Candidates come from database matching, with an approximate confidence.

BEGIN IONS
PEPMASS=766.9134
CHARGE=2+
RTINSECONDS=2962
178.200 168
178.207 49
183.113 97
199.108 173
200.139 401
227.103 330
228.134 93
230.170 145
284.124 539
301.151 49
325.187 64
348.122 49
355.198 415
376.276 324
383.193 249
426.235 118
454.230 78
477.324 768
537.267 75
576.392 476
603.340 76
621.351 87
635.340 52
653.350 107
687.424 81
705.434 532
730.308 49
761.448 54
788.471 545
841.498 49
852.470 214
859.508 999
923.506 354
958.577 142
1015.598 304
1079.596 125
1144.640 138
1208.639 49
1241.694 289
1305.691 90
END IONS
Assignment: NLPEGVAM[Oxidation]EVTK[TMT6plex] (very high)
Formula: C63[13C]4H114N15[15N]O22S; Mass error: +0.2 ppm; Explained intensity: 87%; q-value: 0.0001; Source protein: Small ribosomal subunit protein uS10m (Mrps10, Q80ZK0); Position in protein: 122-133; Species: Mus musculus; Precursor neutral mass: 1531.812 Da
Matched peaks: 199.108 -> int. PE-CO; 200.139 -> a2; 227.103 -> int. PE; 228.134 -> b2; 230.170 -> cleaved tag; 284.124 -> int. PEG; 325.187 -> b3; 348.122 -> int. AM[Oxidation]E; 376.276 -> y1; 383.193 -> int. PEGV; 426.235 -> a4; 454.230 -> b4; 477.324 -> y2; 576.392 -> y3; 621.351 -> y10-CH4SO²⁺; 653.350 -> y10²⁺; 687.424 -> y4-H2O; 705.434 -> y4; 788.471 -> y5-CH4SO; 852.470 -> y5; 859.508 -> y6-CH4SO; 923.506 -> y6; 958.577 -> y7-CH4SO; 1015.598 -> y8-CH4SO; 1079.596 -> y8; 1144.640 -> y9-CH4SO; 1208.639 -> y9; 1241.694 -> y10-CH4SO; 1305.691 -> y10

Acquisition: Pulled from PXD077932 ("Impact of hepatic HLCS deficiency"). The specimen is from Mus musculus. Sample details: run type: fraction series; material: liver; genotype: Hlcs floxed; time: 24 h fasted; tmt mix: eGFP-injected control and iCre-injected Hlcs liver knockout; fraction: 10. Cleaved with trypsin. The instrument was Orbitrap Fusion Lumos, and the fragmentation method was HCD.